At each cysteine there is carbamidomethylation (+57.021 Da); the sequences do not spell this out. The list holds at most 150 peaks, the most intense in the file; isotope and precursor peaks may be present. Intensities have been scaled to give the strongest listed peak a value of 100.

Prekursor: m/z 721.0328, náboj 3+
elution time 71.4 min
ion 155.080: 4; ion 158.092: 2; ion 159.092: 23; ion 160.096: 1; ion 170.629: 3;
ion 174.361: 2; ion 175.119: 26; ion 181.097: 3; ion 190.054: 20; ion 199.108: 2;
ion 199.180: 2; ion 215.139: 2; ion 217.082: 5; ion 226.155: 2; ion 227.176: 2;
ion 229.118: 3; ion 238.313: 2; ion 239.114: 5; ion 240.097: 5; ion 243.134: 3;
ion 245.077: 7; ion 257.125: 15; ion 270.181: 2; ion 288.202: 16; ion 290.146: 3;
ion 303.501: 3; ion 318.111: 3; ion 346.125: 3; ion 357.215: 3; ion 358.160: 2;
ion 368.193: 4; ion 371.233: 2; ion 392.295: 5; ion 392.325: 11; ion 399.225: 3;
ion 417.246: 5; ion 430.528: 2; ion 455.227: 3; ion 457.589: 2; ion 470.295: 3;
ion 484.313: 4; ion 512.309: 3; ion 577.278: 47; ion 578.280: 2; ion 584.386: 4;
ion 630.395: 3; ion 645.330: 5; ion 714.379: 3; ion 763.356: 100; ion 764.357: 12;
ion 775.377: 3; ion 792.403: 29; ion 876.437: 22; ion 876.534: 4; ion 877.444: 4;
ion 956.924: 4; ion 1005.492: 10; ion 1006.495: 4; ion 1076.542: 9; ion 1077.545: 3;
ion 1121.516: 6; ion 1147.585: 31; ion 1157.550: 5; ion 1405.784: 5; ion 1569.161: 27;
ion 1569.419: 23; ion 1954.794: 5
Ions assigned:
- 175.119: y1
- 288.202: y2
- 417.246: y3
- 577.278: y4
- 763.356: y5
- 876.437: y6
- 1005.492: y7
- 357.215: b3
- 470.295: b4
- 158.092: y1-NH3
- 199.180: internal II-CO
- 215.139: internal EI-CO
- 217.082: internal TD
- 227.176: internal II
- 229.118: internal LD
- 243.134: internal EI
- 245.077: internal DE
- 346.125: internal DET
- 358.160: internal LDE
- 484.313: internal KEII
- 159.092: imm(W)
- 160.096: imm(W) 13C
- 578.280: y4 13C
- 764.357: y5 13C
- 877.444: y6 13C
- 1006.495: y7 13C
Top candidate: VKEIILDETDELWCELR
Match confidence: firm
Mods: only the fixed ones | Chemical formula: C95H153N23O32S | Mass error: -0.3 ppm | Matched intensity: 53% | Bonds covered: 9 of 16 | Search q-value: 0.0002

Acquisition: Sample source (organism): Schistosoma mansoni. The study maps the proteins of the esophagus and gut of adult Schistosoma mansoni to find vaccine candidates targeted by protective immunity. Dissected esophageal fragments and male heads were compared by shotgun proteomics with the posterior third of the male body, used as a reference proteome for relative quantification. Sample details: material: esophageal fragment; time: adult, 45 days after mouse infection. Cleaved with trypsin.